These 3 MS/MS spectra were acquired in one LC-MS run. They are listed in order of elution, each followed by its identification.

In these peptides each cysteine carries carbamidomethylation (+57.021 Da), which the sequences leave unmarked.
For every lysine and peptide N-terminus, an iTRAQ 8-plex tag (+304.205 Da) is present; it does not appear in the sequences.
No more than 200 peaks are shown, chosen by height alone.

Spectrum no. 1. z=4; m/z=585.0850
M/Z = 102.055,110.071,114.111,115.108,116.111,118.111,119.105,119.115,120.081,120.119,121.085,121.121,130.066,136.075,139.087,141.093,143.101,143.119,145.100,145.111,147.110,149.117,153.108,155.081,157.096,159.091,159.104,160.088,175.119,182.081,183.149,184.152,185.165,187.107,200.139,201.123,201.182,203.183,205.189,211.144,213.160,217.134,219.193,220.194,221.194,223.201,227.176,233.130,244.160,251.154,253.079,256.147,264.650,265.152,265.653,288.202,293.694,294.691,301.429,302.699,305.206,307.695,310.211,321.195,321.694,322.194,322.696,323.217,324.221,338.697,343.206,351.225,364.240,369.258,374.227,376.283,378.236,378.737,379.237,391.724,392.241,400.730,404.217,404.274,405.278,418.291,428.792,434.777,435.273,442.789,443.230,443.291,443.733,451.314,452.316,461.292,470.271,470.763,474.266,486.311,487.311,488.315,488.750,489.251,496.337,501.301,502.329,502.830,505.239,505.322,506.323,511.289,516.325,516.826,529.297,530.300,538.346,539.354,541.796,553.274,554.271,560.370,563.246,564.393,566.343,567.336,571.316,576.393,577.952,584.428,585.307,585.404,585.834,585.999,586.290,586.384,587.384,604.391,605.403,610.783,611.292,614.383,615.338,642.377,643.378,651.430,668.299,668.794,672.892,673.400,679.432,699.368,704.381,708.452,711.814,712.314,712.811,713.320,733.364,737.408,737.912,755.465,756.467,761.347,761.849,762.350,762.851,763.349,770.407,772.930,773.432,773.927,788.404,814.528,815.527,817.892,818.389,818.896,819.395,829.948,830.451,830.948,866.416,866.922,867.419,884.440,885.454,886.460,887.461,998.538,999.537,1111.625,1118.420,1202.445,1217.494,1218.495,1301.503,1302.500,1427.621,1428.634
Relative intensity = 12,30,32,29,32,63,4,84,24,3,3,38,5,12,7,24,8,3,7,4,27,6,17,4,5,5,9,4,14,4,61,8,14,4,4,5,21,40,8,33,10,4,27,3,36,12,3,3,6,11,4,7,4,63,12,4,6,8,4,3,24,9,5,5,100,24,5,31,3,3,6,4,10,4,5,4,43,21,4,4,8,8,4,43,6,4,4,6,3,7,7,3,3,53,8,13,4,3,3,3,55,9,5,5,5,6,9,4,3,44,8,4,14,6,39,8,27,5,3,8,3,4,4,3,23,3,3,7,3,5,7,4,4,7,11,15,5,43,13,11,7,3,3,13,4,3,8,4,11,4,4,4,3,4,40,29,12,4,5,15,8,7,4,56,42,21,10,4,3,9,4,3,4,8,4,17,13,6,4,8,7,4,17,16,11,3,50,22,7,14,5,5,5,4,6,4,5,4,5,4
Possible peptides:
* KFFPSEEANIDK - 90%
Elemental formula: C86[13C]21H169N24[15N]3O30; Bonds covered: 9 of 11
Ion assignments:
- 102.055: imm. E
- 114.111: reporter
- 115.108: reporter
- 116.111: reporter
- 118.111: reporter
- 119.105: reporter
- 119.115: reporter
- 120.119: reporter
- 121.121: reporter
- 369.258: b(1)++
- 442.789: b(2)++
- 443.291: b(2)++ iso1
- 451.314: y(1)+
- 452.316: y(1)+ iso1
- 516.325: b(3)++
- 516.826: b(3)++ iso1
- 553.274: y(7)-NH3++
- 566.343: y(2)+
- 672.892: b(6)++
- 679.432: y(3)+
- 737.408: b(7)++
- 737.912: b(7)++ iso1
- 772.930: b(8)++
- 773.432: b(8)++ iso1
- 773.927: b(8)++ iso2
- 829.948: b(9)++
- 830.451: b(9)++ iso1
- 830.948: b(9)++ iso2

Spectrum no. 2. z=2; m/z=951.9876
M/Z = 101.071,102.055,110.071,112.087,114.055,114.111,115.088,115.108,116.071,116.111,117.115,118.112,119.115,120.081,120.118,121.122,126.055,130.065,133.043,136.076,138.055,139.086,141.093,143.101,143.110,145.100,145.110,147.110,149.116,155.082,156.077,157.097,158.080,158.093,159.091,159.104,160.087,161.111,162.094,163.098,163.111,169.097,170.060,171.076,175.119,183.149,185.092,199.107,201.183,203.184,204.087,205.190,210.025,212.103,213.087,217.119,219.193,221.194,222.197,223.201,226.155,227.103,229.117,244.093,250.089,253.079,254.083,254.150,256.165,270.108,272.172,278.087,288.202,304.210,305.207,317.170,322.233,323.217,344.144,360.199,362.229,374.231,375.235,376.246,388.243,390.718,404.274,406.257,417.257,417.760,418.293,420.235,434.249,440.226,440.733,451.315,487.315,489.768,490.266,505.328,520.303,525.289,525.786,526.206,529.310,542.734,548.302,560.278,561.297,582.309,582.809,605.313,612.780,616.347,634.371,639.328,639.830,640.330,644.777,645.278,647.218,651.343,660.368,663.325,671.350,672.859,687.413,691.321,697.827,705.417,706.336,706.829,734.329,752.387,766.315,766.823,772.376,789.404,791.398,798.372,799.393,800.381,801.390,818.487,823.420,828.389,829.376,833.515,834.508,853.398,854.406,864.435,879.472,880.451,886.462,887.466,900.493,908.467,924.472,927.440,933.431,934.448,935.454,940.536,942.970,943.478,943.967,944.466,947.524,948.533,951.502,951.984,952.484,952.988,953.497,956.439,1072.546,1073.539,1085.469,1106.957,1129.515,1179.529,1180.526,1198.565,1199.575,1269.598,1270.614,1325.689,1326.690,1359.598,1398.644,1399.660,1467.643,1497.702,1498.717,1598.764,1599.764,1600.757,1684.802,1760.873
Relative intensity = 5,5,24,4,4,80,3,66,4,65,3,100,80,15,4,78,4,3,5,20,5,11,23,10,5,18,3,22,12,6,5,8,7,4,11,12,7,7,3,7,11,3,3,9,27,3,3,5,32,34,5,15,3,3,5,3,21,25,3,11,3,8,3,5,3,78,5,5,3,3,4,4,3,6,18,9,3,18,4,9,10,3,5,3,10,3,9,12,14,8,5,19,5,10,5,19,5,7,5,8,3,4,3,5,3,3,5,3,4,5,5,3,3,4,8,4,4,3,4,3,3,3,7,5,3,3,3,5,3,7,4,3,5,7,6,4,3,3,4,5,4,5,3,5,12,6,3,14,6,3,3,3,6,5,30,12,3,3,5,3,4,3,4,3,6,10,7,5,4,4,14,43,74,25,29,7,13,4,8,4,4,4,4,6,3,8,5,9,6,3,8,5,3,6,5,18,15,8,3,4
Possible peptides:
* TVEAIEQHMAEGQR - 99%
Elemental formula: C72[13C]7H131N24[15N]O27S; Bonds covered: 11 of 13
Ion assignments:
- 101.071: imm. Q
- 102.055: imm. E
- 110.071: imm. H
- 112.087: imm. R-NH3
- 114.111: reporter
- 115.108: reporter
- 116.111: reporter
- 117.115: reporter
- 118.112: reporter
- 119.115: reporter
- 120.118: reporter
- 121.122: reporter
- 158.093: y(1)-NH3+
- 175.119: y(1)+
- 360.199: y(3)+
- 406.257: b(1)+
- 487.315: b(2)-H2O+
- 505.328: b(2)+
- 560.278: y(5)+
- 634.371: b(3)+
- 691.321: y(6)+
- 705.417: b(4)+
- 772.376: b(11)++
- 818.487: b(5)+
- 828.389: y(7)+
- 942.970: parent-H2O++
- 943.478: parent-NH3++
- 947.524: b(6)+
- 948.533: b(6)+ iso1
- 951.984: parent++
- 952.484: parent++ iso1
- 952.988: parent++ iso2
- 953.497: parent++ iso3
- 956.439: y(8)+
- 1085.469: y(9)+
- 1198.565: y(10)+
- 1199.575: y(10)+ iso1
- 1269.598: y(11)+
- 1325.689: b(9)-H2O+
- 1326.690: b(9)-H2O+ iso1
- 1398.644: y(12)+
- 1497.702: y(13)+
- 1498.717: y(13)+ iso1

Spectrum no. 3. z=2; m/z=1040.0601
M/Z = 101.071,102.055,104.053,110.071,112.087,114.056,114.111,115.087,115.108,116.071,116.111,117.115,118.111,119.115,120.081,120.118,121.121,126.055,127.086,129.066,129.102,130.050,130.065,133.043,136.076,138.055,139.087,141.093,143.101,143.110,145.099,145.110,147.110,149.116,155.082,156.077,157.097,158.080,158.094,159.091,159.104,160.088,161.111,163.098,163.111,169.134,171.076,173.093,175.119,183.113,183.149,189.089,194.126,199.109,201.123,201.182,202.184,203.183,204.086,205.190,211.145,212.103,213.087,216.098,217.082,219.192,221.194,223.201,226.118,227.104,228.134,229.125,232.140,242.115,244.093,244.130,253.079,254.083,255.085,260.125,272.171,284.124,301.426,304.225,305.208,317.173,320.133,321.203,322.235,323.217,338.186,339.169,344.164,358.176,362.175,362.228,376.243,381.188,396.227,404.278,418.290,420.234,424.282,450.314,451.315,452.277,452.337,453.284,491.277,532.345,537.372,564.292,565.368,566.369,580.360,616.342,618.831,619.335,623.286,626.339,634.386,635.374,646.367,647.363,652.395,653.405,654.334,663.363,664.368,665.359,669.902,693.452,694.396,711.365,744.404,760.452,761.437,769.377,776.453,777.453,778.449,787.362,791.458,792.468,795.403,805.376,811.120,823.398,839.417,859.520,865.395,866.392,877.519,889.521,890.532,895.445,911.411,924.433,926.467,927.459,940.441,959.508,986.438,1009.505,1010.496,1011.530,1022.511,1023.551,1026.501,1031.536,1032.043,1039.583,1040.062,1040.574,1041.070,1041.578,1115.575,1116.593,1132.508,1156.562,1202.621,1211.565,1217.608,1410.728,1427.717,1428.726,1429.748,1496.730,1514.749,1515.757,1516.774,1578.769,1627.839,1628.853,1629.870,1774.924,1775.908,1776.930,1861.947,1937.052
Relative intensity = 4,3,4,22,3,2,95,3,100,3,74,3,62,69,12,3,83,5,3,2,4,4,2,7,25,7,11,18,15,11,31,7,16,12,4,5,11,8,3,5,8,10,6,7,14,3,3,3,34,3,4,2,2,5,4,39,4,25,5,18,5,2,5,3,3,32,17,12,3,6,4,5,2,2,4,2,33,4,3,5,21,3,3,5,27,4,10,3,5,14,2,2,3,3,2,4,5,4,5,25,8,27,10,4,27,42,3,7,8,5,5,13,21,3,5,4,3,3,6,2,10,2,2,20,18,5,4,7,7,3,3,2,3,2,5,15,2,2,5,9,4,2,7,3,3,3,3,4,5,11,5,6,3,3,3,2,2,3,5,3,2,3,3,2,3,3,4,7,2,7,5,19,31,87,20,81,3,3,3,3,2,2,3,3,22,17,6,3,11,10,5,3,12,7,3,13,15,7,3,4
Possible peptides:
* FLSPQSSNAVQLNVDR - 90%
Elemental formula: C83[13C]7H147N26[15N]O29; Bonds covered: 8 of 15
Ion assignments:
- 101.071: imm. Q
- 112.087: imm. R-NH3
- 114.111: reporter
- 115.108: reporter
- 116.111: reporter
- 117.115: reporter
- 118.111: reporter
- 119.115: reporter
- 120.118: reporter
- 121.121: reporter
- 158.094: y(1)-NH3+
- 175.119: y(1)+
- 424.282: a(1)+
- 452.277: b(1)+
- 453.284: b(1)+ iso1
- 537.372: a(2)+
- 565.368: b(2)+
- 566.369: b(2)+ iso1
- 616.342: y(5)+
- 634.386: b(3)-H2O+
- 652.395: b(3)+
- 744.404: y(6)+
- 877.519: b(5)+
- 1011.530: y(9)-NH3+
- 1031.536: parent-NH3++
- 1032.043: parent-NH3++ iso1
- 1040.062: parent++
- 1115.575: y(10)+
- 1202.621: y(11)+
- 1427.717: y(13)+
- 1428.726: y(13)+ iso1
- 1496.730: y(14)-H2O+
- 1514.749: y(14)+
- 1515.757: y(14)+ iso1
- 1627.839: y(15)+
- 1628.853: y(15)+ iso1
- 1629.870: y(15)+ iso2

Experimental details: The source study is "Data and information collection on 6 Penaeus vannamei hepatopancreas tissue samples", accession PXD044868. This sample is of Penaeus vannamei origin. Sample details: material: hepatopancreas; treatment: white spot syndrome virus infection; time: 12 h post infection. Proteins were subjected to digestion with trypsin. Run on Q Exactive HF.